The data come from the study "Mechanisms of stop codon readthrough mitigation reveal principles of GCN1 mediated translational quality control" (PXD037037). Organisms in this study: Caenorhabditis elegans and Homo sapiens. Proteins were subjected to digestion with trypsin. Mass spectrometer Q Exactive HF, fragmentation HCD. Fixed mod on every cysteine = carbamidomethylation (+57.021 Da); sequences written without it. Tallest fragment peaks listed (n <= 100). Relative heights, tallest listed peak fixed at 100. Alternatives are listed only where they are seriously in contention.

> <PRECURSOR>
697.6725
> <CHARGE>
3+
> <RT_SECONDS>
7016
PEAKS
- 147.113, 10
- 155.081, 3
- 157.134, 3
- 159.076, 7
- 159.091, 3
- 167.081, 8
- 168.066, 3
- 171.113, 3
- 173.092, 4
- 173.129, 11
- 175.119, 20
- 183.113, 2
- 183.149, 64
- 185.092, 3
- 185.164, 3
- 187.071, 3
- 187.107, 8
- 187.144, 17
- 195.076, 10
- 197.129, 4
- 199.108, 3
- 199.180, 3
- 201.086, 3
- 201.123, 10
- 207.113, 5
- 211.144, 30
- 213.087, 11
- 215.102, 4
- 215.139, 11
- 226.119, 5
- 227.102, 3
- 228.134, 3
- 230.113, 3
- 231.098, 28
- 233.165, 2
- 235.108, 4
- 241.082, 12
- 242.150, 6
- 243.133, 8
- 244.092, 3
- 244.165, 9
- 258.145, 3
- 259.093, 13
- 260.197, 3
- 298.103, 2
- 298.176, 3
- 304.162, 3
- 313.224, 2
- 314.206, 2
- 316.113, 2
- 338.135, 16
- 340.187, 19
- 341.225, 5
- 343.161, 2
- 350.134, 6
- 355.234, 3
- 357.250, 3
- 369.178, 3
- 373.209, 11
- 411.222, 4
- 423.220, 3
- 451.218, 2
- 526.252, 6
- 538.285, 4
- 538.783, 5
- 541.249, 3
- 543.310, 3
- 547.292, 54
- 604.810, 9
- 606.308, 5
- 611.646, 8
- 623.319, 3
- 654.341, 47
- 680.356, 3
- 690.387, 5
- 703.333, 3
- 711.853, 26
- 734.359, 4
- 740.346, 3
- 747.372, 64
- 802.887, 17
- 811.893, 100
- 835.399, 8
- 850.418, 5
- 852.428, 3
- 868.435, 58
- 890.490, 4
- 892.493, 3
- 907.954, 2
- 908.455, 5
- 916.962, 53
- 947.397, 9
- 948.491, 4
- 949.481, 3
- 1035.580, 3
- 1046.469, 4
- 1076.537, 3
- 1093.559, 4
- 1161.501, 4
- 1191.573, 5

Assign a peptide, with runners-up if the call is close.
#1 EEPLEADVDQLTQYRER, very high, 99%

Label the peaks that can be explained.
175.119: y1, 304.162: y2, 852.428: y6, 547.292: y8++, 604.810: y9++, 654.341: y10++, 711.853: y11++, 747.372: y12++, 811.893: y13++, 868.435: y14++, 916.962: y15++, 611.646: y15+++, 259.093: b2, 734.359: y5-NH3, 835.399: y6-NH3, 948.491: y7-NH3, 538.285: y8-H2O++, 538.783: y8-NH3++, 1191.573: y9-NH3, 703.333: y11-NH3++, 802.887: y13-H2O++, 907.954: y15-H2O++, 908.455: y15-NH3++, 241.082: b2-H2O, 338.135: b3-H2O, 451.218: b4-H2O, 231.098: a2, 159.076: internal AD-CO, 173.092: internal EA-CO, 183.149: internal PL-CO, 187.071: internal AD, 187.107: internal DV-CO, 187.144: internal LT-CO, 197.129: internal LT-H2O, 199.108: internal EP-CO, 201.086: internal EA, 211.144: internal PL, 215.102: internal DV, 215.139: internal LT, 227.102: internal EP, 230.113: internal TQ, 242.150: internal QL, 243.133: internal LE, 244.092: internal DQ, 298.103: internal EAD-H2O, 316.113: internal EAD, 340.187: internal EPL, 343.161: internal VDQ, 411.222: internal PLEA, 526.252: internal PLEAD